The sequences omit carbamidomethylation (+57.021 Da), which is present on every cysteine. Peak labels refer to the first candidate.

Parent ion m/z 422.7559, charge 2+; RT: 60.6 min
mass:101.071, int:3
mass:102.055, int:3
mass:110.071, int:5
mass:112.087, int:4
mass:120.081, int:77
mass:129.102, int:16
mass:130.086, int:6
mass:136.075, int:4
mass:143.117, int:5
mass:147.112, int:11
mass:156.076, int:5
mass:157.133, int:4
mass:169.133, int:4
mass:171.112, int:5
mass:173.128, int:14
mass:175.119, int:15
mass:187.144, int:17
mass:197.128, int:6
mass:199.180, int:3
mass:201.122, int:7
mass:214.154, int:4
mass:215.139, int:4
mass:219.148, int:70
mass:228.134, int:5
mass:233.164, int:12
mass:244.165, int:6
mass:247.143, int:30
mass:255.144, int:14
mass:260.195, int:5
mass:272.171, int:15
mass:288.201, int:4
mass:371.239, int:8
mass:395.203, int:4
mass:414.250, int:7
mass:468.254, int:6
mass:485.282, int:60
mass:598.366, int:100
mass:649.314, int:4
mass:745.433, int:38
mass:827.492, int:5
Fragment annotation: 112.087 immonium R-NH3 | 120.081 immonium F | 169.133 internal-VP-CO | 175.119 y1 | 197.128 internal-VP | 219.148 a2 | 228.134 internal-IN | 247.143 b2 | 255.144 y2-NH3 | 272.171 y2 | 371.239 y3 | 468.254 y4-NH3 | 485.282 y4 | 598.366 y5 | 745.433 y6
Possible sequences: {"VFINVPR": "99%"}
Formula: C40H65N11O9
Calculated mass: 843.4967 Da
Backbone bonds with an ion: 6 of 6
Taxon: Marchantia polymorpha
Order not shown by the fragments: none

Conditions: The sample was prepared from Marchantia polymorpha. The sample: run type: fraction series; material: thallus with rhizoids; pooled conditions: Tak-1, Tak-2, Mpfer-1, Mpmri-1; extract: strong cation exchange fractionation; fraction: SCX fraction 8. The enzyme used for digestion was trypsin. Note that the data were acquired on Q Exactive Plus with HCD fragmentation.